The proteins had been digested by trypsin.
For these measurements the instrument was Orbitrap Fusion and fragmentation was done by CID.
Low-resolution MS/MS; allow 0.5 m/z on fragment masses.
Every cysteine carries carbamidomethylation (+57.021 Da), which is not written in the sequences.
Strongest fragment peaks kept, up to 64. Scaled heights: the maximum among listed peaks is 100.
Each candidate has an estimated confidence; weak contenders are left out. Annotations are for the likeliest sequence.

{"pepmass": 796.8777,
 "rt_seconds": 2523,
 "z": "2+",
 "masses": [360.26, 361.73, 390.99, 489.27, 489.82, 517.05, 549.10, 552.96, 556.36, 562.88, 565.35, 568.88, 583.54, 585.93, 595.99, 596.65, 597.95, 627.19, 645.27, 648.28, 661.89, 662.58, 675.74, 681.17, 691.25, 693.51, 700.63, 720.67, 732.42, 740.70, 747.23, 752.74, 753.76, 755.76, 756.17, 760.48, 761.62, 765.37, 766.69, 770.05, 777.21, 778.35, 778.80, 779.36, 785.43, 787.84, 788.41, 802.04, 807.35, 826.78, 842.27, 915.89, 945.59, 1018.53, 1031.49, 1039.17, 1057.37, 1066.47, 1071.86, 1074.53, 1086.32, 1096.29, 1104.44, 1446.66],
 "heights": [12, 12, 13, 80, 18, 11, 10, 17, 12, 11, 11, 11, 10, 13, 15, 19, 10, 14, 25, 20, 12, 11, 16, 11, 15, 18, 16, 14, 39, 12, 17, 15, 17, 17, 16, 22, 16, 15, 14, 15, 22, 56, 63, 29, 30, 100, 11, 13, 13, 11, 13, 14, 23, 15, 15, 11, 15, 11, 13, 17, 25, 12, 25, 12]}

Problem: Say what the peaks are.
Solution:
- y3, 360.26
- y4, 489.27
- y9, 945.59
- y10, 1074.53
- b6, 648.28
- b11, 1104.44
- b14, 1446.66
- a8, 778.35
- precursor-H2O²⁺, 787.84

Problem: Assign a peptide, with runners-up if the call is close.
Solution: AMTSQEGTQGIEVNK (99%)

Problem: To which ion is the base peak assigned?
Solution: The peak at m/z 787.84 is assigned to precursor-H2O²⁺, which represents the whole peptide after loss of water.

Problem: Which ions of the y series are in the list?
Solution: y3, y4, y9 and y10.

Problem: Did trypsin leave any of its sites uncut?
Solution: No site was missed.

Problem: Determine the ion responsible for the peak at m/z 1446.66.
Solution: Ion b14 is the peak at m/z 1446.66: the first 14 residues (AMTSQEGTQGIEVN), charge 1+.